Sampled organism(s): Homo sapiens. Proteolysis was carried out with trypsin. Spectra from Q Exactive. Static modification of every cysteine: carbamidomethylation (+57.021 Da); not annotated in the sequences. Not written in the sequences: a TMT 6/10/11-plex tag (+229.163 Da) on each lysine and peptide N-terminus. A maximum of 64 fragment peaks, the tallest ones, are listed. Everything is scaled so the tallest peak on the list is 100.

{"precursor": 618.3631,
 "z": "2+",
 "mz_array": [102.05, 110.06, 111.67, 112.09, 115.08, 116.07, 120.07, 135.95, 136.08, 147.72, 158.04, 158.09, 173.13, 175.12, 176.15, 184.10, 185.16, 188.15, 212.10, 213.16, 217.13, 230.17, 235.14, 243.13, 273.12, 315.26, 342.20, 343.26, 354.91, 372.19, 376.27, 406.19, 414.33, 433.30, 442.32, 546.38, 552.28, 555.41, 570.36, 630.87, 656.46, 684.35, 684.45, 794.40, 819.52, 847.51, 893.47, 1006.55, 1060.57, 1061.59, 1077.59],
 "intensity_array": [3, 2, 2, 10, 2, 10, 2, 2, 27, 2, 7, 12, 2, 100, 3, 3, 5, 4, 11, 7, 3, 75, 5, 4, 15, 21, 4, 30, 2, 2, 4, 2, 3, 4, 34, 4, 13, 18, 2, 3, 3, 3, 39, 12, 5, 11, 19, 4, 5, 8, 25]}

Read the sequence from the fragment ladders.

Precursor neutral mass is 1234.712 Da (m/z 618.3631, charge state 2+).

For the y series, read from the C-terminus and start from water plus a proton (19.018):
y1 175.12: +156.10 = R
y ion 552.28: +377.16 = an unresolved gap
y ion 794.40: +242.12 = a gap consistent with E + L/I, or N + Q
y ion 893.47: +99.07 = V
Final y -> MH+: 342.25 = L/I with the terminal +229.16

Reading the b ions from the N-terminus, with a proton (1.007) as the start:
b1 343.26: +342.25 = L/I with the terminal +229.16
b2 442.32: +99.06 = V
b3 555.41: +113.09 = L/I
b4 684.45: +129.04 = E
b5 847.51: +163.06 = Y
Delta mass, final b ion to full peptide (MH+ minus water): 370.20 = an unresolved gap

Between the cleavages of b 847.51 and y 175.12, by the precursor mass: 214.10 = a gap consistent with D + V

Result: LVLEY{214.10}R, incomplete where a mass is shown. Read L as L or I.

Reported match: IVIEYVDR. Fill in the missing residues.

The gap of 214.10 is VD, calculated 214.095.
Calculated mass 1234.712 Da; observed 1234.712 Da.

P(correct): 99%
Peak assignments:
mz,ion
175.12,y1+
552.28,y4+
794.40,y6+
893.47,y7+
343.26,b1+
442.32,b2+
555.41,b3+
684.45,b4+
847.51,b5+
158.09,y1-NH3+
273.12,y2-NH3+
372.19,y3-NH3+
315.26,a1+
414.33,a2+
819.52,a5+
213.16,internal VI
243.13,internal IE
342.20,internal VIE
406.19,internal IEY
112.09,imm R-NH3
136.08,imm Y
230.17,cleaved tag